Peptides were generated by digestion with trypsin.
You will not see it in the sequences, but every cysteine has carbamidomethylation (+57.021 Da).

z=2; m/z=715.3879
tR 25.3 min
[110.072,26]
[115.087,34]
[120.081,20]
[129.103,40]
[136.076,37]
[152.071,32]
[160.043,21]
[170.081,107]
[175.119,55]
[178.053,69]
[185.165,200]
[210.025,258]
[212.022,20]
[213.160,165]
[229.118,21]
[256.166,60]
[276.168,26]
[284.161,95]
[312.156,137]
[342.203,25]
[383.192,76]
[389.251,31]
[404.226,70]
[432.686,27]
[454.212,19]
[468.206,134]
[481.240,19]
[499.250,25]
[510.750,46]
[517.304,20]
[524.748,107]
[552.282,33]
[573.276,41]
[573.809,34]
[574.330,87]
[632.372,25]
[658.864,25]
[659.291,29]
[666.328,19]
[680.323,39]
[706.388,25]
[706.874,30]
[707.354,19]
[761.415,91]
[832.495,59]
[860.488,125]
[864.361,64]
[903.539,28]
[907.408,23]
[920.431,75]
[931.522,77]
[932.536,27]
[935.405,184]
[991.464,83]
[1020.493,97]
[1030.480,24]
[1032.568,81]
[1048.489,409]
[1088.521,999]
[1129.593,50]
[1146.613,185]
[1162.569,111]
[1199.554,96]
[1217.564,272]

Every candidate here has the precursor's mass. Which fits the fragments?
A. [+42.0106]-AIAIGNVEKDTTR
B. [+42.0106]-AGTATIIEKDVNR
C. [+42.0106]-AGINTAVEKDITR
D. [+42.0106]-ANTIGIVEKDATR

Selected: C, [+42.0106]-AGINTAVEKDITR.

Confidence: 0.99
Fragment annotation: 1146.613 = y10, 860.488 = y7, 284.161 = b3, 761.415 = y6, 1032.568 = y9, 931.522 = y8, 256.166 = a3, 175.119 = y1, 1129.593 = y10-17, 573.809 = y10^2, 552.282 = b6-18, 389.251 = y3, 706.874 = parent-17^2, 276.168 = y2, 658.864 = y12^2, 706.388 = parent-18^2, 499.250 = b5, 632.372 = y5, 481.240 = b5-18